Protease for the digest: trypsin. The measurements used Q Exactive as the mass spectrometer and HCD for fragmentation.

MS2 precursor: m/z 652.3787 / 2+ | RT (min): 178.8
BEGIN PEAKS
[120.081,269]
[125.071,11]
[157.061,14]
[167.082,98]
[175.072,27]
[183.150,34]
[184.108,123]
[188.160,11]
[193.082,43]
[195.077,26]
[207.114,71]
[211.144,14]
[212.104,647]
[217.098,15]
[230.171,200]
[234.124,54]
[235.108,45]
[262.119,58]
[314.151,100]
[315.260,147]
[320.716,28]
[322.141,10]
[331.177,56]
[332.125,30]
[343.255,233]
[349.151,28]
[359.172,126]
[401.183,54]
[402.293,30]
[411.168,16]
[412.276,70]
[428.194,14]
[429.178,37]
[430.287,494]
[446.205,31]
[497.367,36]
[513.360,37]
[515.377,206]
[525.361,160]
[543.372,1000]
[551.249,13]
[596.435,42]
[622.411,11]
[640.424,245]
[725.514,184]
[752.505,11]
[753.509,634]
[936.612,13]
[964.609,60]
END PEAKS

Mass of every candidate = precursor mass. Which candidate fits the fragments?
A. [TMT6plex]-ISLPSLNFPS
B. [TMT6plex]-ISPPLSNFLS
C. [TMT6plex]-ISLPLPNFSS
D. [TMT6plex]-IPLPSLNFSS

Best fit: C

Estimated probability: 0.99
Peak assignments: y2 = 193.082, y5 = 551.249, b1 = 343.255, b2 = 430.287, b3 = 543.372, b4 = 640.424, b5 = 753.509, b7 = 964.609, y2-18 = 175.072, y3-18 = 322.141, b2-18 = 412.276, b3-18 = 525.361, b4-18 = 622.411, a1 = 315.260, a2 = 402.293, a3 = 515.377, a5 = 725.514, a7 = 936.612, int LP-28 = 183.150, int PN-28 = 184.108, int FS-28 = 207.114, int LP = 211.144, int PN = 212.104, int FS-18 = 217.098, int NF-28 = 234.124, int FS = 235.108, int NF = 262.119, int NFS = 349.151, int PNF = 359.172, int PNFS = 446.205, imm(F) = 120.081, cleaved tag = 230.171